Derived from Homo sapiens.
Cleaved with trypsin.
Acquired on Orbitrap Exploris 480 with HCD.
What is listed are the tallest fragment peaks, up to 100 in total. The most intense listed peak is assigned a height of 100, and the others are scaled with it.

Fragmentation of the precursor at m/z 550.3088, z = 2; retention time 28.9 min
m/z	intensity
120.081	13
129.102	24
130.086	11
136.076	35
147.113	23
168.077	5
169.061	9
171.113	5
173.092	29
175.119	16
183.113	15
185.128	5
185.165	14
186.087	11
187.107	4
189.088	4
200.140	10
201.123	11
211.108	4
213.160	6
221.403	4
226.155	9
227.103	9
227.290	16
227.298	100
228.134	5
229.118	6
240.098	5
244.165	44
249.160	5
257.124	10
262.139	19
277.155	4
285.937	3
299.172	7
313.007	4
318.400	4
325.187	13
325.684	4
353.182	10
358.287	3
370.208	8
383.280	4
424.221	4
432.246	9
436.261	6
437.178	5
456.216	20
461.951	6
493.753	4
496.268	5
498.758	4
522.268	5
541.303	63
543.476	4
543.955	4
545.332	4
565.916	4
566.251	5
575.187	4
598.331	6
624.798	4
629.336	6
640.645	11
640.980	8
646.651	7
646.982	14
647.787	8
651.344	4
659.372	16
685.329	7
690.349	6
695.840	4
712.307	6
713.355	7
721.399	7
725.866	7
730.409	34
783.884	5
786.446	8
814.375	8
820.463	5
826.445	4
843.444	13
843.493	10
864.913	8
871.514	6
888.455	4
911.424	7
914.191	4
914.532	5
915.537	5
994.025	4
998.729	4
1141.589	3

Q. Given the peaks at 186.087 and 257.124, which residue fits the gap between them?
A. The gap comes to 71.037. The residue that fits is alanine (A), residue mass 71.037.

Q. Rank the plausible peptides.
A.
- QGALANIAVDK: 0.99

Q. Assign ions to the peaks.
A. y1 at 147.113 | y2 at 262.139 | y4 at 432.246 | y5 at 545.332 | y6 at 659.372 | y7 at 730.409 | y8 at 843.493 | y9 at 914.532 | b2 at 186.087 | b3 at 257.124 | b4 at 370.208 | y1-H2O at 129.102 | y1-NH3 at 130.086 | b2-H2O at 168.077 | b2-NH3 at 169.061 | b3-NH3 at 240.098 | b4-NH3 at 353.182 | b5-NH3 at 424.221 | b7-NH3 at 651.344 | b8-H2O at 721.399 | b9-H2O at 820.463 | precursor-H2O++ at 541.303 | int LAN at 299.172 | y9 iso1 at 915.537

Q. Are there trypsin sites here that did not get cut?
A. Zero missed sites.

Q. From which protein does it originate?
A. HLA class II histocompatibility antigen, DR alpha chain (HLA-DRA, P01903), residues 82 to 92.